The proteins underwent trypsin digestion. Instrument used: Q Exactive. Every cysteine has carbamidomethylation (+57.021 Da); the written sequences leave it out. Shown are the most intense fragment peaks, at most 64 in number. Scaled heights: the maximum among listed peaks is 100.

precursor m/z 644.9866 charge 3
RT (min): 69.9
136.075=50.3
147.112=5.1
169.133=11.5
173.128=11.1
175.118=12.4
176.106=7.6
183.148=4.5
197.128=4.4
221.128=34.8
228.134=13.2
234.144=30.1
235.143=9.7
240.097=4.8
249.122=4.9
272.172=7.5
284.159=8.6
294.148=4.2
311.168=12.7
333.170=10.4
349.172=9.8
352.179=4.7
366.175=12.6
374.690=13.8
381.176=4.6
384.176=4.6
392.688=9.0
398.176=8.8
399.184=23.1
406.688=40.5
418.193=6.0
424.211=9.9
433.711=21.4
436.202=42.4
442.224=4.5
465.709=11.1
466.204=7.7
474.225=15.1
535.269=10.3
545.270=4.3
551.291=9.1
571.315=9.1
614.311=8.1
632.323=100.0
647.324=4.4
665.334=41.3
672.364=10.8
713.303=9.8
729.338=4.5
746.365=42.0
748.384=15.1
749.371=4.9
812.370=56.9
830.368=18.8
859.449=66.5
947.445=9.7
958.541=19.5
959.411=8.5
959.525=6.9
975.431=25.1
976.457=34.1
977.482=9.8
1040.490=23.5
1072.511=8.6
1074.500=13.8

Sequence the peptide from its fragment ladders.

Precursor m/z 644.9866 at 3+ works out to 1931.938 Da neutral mass.

y series read C-terminus first; origin at water plus a proton (19.018):
y1 147.112: +128.094 = K
y2 234.144: +87.032 = S
y3 349.172: +115.028 = D
y4 436.202: +87.030 = S
y5 535.269: +99.067 = V
y6 632.323: +97.054 = P
y7 746.365: +114.042 = N
y8 859.449: +113.084 = L/I
Subtract the last y ion from the whole peptide (MH+): 1073.50 = a gap, not read here

Reading the b ions from the N-terminus, with a proton (1.007) as the start:
b(n) 551.291: +550.284 = a gap, not read here
b(n) 665.334: +114.043 = N
b(n) 812.370: +147.036 = M(+15.99)
b(n) 975.431: +163.061 = Y
b(n) 1074.500: +99.069 = V

What the steps support is [550.284]NM[Oxidation]YVLNPVSDSK; they leave the rest open. L = Leu or Ile.

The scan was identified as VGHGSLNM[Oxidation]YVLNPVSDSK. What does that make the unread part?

550.284 Da is VGHGSL, whose residues add up to 550.286.
Total: 1931.941 Da calculated, 1931.938 Da from the precursor.

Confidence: almost certain
Fragment annotation:
Y immonium 136.075
y1 147.112
int PV-CO 169.133
int PV 197.128
int LN 228.134
y2 234.144
int PVS 284.159
int NPV 311.168
b7++ 333.170
y3 349.172
b8-NH3++ 398.176
int PVSD 399.184
b8++ 406.688
y4-H2O 418.193
y4 436.202
y5 535.269
b6 551.291
y6-H2O 614.311
y6 632.323
b7-H2O 647.324
b7 665.334
y7-NH3 729.338
y7 746.365
b14++ 749.371
b8 812.370
y8 859.449
b9 975.431
b10 1074.500